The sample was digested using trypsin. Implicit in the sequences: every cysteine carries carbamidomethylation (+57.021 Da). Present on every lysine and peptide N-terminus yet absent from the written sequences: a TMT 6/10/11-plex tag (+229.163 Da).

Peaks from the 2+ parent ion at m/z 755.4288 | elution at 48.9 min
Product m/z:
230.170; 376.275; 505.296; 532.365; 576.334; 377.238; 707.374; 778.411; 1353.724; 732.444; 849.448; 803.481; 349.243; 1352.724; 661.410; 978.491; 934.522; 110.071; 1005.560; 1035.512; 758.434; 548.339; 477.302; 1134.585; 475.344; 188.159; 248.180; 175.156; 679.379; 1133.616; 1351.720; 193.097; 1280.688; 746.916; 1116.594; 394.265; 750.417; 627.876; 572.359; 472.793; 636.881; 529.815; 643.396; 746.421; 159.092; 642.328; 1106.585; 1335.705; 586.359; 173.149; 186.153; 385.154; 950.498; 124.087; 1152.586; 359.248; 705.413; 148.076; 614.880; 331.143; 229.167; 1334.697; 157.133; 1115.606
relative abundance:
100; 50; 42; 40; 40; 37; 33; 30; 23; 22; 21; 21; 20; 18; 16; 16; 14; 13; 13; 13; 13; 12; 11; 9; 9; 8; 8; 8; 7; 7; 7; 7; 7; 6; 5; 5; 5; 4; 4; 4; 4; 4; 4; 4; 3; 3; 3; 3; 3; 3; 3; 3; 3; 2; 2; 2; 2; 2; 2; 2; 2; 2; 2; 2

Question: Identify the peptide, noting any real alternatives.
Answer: FQAMAAEGVK
Match probability: 0.99
Other candidates: -

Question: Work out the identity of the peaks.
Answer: cleaved tag = 230.170 | y(1) = 376.275 | b(2) = 505.296 | y(3) = 532.365 | b(3) = 576.334 | b(1) = 377.238 | b(4) = 707.374 | b(5) = 778.411 | y(5) = 732.444 | b(6) = 849.448 | y(6) = 803.481 | a(1) = 349.243 | y(4) = 661.410 | b(7) = 978.491 | y(7) = 934.522 | y(8) = 1005.560 | b(8) = 1035.512 | a(3) = 548.339 | a(2) = 477.302 | b(9) = 1134.585 | y(2) = 475.344 | a(4) = 679.379 | y(9) = 1133.616 | p-NH3++ = 746.916 | y(9)-NH3 = 1116.594 | a(5) = 750.417 | y(4)-H2O = 643.396 | p-H2O++ = 746.421 | a(9) = 1106.585 | a(7) = 950.498 | y(1)-NH3 = 359.248 | internal QAM = 331.143 | y(9)-H2O = 1115.606